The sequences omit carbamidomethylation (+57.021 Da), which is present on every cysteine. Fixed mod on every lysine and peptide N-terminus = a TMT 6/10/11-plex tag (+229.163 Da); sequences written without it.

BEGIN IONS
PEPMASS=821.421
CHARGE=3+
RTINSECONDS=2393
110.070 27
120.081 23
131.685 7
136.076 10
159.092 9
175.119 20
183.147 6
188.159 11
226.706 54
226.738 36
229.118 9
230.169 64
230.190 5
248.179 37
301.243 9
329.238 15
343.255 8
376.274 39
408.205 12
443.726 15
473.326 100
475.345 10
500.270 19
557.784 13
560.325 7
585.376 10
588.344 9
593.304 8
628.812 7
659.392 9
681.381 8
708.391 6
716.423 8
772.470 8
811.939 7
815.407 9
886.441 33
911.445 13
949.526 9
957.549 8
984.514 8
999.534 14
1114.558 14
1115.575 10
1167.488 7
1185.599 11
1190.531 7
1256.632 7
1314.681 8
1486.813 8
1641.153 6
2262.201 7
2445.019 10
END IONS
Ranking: {"VENQDAIDAAMVGM[Oxidation]LADPK": "70%", "VENQDAIDAAM[Oxidation]VGMLADPK": "30%"}
The peaks do not settle the modification site.
Measured neutral mass: 2461.241 Da
Peak assignments (best match): 376.27 is y(1), 473.33 is y(2), 588.34 is y(3), 659.39 is y(4), 772.47 is y(5), 329.24 is b(1), 815.41 is b(5), 886.44 is b(6), 999.53 is b(7), 1114.56 is b(8), 1185.60 is b(9), 1256.63 is b(10), 301.24 is a(1), 230.17 is tag ion, 1115.58 is b(8) iso1

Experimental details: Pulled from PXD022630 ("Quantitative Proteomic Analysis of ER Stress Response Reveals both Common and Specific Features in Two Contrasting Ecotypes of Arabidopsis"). Sample species: Arabidopsis thaliana. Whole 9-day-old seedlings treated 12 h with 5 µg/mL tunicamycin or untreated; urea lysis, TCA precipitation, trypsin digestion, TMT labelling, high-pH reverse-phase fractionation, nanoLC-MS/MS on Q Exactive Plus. Conditions of this sample: material: whole seedlings. The enzyme used for digestion was trypsin. Fragmentation = HCD.